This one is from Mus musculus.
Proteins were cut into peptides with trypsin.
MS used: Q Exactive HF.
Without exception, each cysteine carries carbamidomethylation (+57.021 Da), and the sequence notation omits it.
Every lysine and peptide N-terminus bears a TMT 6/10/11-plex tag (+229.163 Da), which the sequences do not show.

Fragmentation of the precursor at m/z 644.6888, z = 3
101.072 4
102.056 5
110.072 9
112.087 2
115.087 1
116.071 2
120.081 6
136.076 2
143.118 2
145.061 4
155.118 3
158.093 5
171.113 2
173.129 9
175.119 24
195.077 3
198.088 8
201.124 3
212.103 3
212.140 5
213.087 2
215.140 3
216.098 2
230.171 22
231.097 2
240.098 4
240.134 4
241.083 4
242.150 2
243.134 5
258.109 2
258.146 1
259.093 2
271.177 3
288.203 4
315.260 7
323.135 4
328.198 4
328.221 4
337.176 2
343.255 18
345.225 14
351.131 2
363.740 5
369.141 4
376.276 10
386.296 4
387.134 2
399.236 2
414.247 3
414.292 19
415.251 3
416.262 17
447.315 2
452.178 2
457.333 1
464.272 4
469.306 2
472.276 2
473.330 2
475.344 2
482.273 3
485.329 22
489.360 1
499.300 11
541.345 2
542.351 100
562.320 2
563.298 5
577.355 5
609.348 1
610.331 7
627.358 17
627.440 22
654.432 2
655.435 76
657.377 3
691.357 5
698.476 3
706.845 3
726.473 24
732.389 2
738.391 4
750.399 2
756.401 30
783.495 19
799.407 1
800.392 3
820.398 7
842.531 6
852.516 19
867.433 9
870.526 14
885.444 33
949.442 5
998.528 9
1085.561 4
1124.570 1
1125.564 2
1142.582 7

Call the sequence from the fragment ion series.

The precursor is at m/z 644.6888, its charge is 3+, and its neutral mass is 1931.045 Da.

Reading the y ions from the C-terminus, with water plus a proton (19.018) as the start:
y1 175.119: +156.101 = R
y2 288.203: +113.084 = L/I
y3 345.225: +57.022 = G
y4 416.262: +71.037 = A
y5 563.298: +147.036 = M(+15.99)
y6 691.357: +128.059 = Q
y7 820.398: +129.041 = E
y8 949.442: +129.044 = E
Whole peptide (MH+) minus the last y ion: 982.61 = a gap that this step does not resolve

b series, read from the N-terminus, beginning at a proton (1.007):
b1 343.255: +342.248 = L/I with the terminal +229.16
b2 414.292: +71.037 = A
b3 485.329: +71.037 = A
b4 542.351: +57.022 = G
b5 655.435: +113.084 = L/I
b6 726.473: +71.038 = A
b7 783.495: +57.022 = G
b8 870.526: +87.031 = S

Joining the ladders at b 870.526 and y 949.442: 113.09 = L/I

So the match is LAAGLAGSLEEQM(ox)AGLR, and its mass works out to 1931.035 Da. These steps cannot tell L from I.

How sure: 0.99
Interpreted peaks: 101.072 = Q immonium; 102.056 = E immonium; 112.087 = R-NH3 immonium; 143.118 = int GL-CO; 145.061 = int GS; 158.093 = y(1)-NH3; 171.113 = int GL; 173.129 = int SL-CO; 175.119 = y(1); 198.088 = int AGS-H2O; 201.124 = int SL; 215.140 = int LE-CO; 216.098 = int AGS; 230.171 = whole tag; 231.097 = int EE-CO; 240.098 = int EQ-H2O; 240.134 = int GSL-H2O; 241.083 = int EE-H2O; 242.150 = int AGL; 243.134 = int LE; 258.109 = int EQ; 258.146 = int GSL; 259.093 = int EE; 271.177 = y(2)-NH3; 288.203 = y(2); 315.260 = a(1); 328.198 = y(3)-NH3; 343.255 = b(1); 345.225 = y(3); 386.296 = a(2); 399.236 = y(4)-NH3; 414.292 = b(2); 416.262 = y(4); 457.333 = a(3); 485.329 = b(3); 499.300 = y(5)-CH4SO; 542.351 = b(4); 563.298 = y(5); 627.358 = y(6)-CH4SO; 627.440 = a(5); 655.435 = b(5); 691.357 = y(6); 698.476 = a(6); 726.473 = b(6); 756.401 = y(7)-CH4SO; 783.495 = b(7); 820.398 = y(7); 842.531 = a(8); 852.516 = b(8)-H2O; 870.526 = b(8); 885.444 = y(8)-CH4SO; 949.442 = y(8); 998.528 = y(9)-CH4SO; 1085.561 = y(10)-CH4SO; 1142.582 = y(11)-CH4SO